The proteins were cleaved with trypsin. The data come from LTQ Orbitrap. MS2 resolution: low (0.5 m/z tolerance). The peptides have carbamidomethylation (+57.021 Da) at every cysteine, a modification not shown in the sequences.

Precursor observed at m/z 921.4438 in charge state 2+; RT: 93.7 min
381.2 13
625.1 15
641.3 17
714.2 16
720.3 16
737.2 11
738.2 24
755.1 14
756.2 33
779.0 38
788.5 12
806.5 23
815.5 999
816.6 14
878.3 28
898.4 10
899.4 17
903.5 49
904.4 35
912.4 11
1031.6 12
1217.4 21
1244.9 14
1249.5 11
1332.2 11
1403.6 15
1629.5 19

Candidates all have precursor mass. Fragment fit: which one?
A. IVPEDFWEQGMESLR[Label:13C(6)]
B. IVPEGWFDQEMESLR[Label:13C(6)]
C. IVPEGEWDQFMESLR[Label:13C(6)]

Candidate C, IVPEGEWDQFMESLR[Label:13C(6)].

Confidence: 0.99
Peak assignments: 381.2: y3, 641.3: y5, 806.5: y13-H2O(2+), 815.5: y13(2+), 1217.4: y9